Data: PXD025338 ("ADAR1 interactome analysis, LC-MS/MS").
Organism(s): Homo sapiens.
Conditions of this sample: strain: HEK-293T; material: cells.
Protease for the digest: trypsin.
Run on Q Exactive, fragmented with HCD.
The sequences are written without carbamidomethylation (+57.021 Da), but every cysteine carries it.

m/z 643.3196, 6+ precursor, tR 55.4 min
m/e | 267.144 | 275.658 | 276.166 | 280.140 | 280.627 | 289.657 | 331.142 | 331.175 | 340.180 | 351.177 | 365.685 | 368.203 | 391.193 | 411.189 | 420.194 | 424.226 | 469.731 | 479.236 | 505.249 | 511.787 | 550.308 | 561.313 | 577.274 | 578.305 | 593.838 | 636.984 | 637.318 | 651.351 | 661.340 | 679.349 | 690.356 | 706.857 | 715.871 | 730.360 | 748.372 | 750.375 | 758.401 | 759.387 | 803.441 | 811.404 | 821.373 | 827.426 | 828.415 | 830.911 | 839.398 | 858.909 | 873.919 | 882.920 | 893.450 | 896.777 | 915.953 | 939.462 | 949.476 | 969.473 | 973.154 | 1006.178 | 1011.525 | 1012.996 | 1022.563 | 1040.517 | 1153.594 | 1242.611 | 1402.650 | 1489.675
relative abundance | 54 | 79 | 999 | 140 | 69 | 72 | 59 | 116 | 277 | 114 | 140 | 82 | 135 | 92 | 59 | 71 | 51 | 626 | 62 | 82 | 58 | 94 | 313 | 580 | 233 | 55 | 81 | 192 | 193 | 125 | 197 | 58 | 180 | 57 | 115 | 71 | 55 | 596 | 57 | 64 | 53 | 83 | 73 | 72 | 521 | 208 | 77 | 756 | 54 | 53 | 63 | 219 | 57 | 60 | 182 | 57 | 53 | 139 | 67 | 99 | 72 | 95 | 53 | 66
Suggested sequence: AHAAQVTCVAASPHKDSVFLSCSEDNRILLWDTR
Estimated probability: 0.99
Alternative assignments: none
Modified residues: only the fixed ones; Calculated monoisotopic mass: 3853.8628 Da; Explained intensity: 73%; Cleavages seen: 21 of 33; From protein: Methylosome protein WDR77 (WDR77, Q9BQA1); Protein positions: 165-198; Measured neutral mass: 3853.874 Da; Order taken from the database: A1-A3, A11-S12, P13-V18, S21-C22, N26-I28, T33-R34
Ion assignments: 276.17 y2; 391.19 y3; 577.27 y4; 690.36 y5; 803.44 y6; 593.84 y9++; 651.35 y10++; 715.87 y11++; 759.39 y12++; 882.92 y14++; 939.46 y15++; 1013.00 y16++; 896.78 y22+++; 949.48 y24+++; 973.15 y25+++; 1006.18 y26+++; 280.14 b3; 351.18 b4; 479.24 b5; 578.31 b6; 289.66 b6++; 679.35 b7; 340.18 b7++; 420.19 b8++; 469.73 b9++; 505.25 b10++; 915.95 b18++; 280.63 y4-NH3++; 873.92 y14-H2O++; 661.34 b7-H2O; 331.18 b7-H2O++; 821.37 b8-H2O; 411.19 b8-H2O++; 550.31 a6; 331.14 internal CVA